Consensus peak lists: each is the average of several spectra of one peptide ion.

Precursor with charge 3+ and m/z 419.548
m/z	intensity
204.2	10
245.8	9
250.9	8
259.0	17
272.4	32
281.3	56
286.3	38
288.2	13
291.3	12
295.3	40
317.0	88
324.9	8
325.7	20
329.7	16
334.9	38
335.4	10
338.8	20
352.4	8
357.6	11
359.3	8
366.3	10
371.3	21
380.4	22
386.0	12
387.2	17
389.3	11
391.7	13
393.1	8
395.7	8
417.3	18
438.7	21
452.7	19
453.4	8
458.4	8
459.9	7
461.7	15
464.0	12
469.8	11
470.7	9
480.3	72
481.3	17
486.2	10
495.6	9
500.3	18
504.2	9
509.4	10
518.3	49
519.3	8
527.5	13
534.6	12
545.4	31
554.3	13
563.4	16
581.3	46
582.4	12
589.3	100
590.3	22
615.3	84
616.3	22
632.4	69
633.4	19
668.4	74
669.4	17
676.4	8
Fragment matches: 204.2 -> y2 +GK; 480.3 -> y4 +YL; 581.3 -> y5 +T; 291.3 -> y5 2+; 668.4 -> y6 +S; 334.9 -> y6 2+; 563.4 -> y10 2+; 288.2 -> b2 +MR; 417.3 -> b3 +E; 518.3 -> b4 +T; 589.3 -> b5 +A; 295.3 -> b5 2+; 676.4 -> b6 +S; 338.8 -> b6 2+; 527.5 -> b9 2+ +TYL; 389.3 -> b7 2+ or a3; 481.3 -> y4 isotope; 519.3 -> b4 isotope; 582.4 -> y5 isotope; 590.3 -> b5 isotope; 669.4 -> y6 isotope
Sequences that fit:
1) MRETASTYLGK | 0.99
Modifications: none | Chemical formula: C53H89N15O18S | Intensity explained: 42% | Stretches of unproven order: Y8-L9, G10-K11

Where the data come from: organism=Schizosaccharomyces pombe. The method of fragmentation was CID. The fragment scans are low resolution (about ±0.5 m/z).